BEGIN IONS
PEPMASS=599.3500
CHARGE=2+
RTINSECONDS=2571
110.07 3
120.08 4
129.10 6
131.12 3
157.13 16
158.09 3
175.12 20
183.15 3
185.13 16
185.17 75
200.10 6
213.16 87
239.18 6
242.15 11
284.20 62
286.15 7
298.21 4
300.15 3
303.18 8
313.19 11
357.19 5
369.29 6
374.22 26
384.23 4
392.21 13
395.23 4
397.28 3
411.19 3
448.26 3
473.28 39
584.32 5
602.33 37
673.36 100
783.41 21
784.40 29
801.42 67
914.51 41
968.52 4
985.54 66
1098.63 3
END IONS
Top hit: VLALQAEVAQR
Match confidence: 0.99
Matched intensity: 96%
Cleavages seen: 10 of 10
Protein: Adenylyltransferase and sulfurtransferase MOCS3 (MOCS3, O95396)
Position in protein: 7-17
Protein's organism: Homo sapiens
Stretches of unproven order: none
Explained peaks: 175.12 is y(1) +R, 303.18 is y(2) +Q, 374.22 is y(3) +A, 473.28 is y(4) +V, 602.33 is y(5) +E, 673.36 is y(6) +A, 801.42 is y(7) +Q, 914.51 is y(8) +L, 985.54 is y(9) +A, 1098.63 is y(10) +L, 213.16 is b(2) +VL, 284.20 is b(3) +A, 397.28 is b(4) +L, 158.09 is y(1)-17, 286.15 is y(2)-17, 357.19 is y(3)-17, 584.32 is y(5)-18, 783.41 is y(7)-18, 784.40 is y(7)-17, 392.21 is y(7)-18^2+, 968.52 is y(9)-17, 185.17 is a(2), 369.29 is a(4), 157.13 is LA-28 internal, 185.13 is LA internal, 200.10 is QA internal, 242.15 is LQ internal, 298.21 is LAL internal, 300.15 is AEV internal, 313.19 is ALQ internal, 384.23 is ALQA internal

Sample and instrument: The biological material was derived from Homo sapiens. Note that fragmentation was by HCD.